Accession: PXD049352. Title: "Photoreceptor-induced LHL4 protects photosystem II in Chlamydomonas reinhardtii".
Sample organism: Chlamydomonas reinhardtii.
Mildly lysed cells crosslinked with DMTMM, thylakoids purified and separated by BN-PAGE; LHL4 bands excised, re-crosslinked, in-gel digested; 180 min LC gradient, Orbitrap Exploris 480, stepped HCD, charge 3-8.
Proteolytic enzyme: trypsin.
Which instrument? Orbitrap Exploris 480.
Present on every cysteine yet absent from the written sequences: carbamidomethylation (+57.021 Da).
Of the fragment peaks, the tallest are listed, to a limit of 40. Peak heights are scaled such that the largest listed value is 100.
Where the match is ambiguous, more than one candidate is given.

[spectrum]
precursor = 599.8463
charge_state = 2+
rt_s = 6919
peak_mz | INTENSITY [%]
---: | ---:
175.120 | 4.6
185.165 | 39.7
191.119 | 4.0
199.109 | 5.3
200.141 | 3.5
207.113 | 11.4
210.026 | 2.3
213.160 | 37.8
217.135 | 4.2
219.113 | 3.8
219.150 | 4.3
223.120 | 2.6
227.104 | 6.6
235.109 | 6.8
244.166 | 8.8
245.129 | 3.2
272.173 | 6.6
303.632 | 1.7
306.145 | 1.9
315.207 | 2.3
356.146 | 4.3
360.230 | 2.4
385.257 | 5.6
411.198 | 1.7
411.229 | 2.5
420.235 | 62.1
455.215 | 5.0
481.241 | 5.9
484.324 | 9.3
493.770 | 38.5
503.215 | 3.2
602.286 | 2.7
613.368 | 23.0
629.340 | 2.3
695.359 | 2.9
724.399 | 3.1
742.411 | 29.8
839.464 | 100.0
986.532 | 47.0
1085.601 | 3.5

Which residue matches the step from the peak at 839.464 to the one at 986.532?
The interval measures 147.068 and matches phenylalanine (F), residue mass 147.068.

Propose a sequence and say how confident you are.
LVFPEEVLPR (confidence 99%)

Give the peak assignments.
y1+ (175.120), a2+ (185.165), PE-CO internal (199.109), b2+ (213.160), FP-CO internal (217.135), PE internal (227.104), FP internal (245.129), y2+ (272.173), PEE internal (356.146), b3+ (360.230), y3+ (385.257), y7-H2O++ (411.229), y7++ (420.235), PEEV internal (455.215), y4+ (484.324), y8++ (493.770), FPEE internal (503.215), y5+ (613.368), y6-H2O+ (724.399), y6+ (742.411), y7+ (839.464), y8+ (986.532), y9+ (1085.601)

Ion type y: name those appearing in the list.
y1, y2, y3, y4, y5, y6, y7, y8 and y9.

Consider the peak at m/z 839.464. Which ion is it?
Peak at m/z 839.464, assigned y7+: the last 7 residues (PEEVLPR), charge 1+.

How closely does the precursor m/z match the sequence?
The theoretical value, m/z 599.8452, yields a relative error of +1.9 ppm.

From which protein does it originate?
Photosystem II D2 protein (psbD, P06007), residues 339 to 348.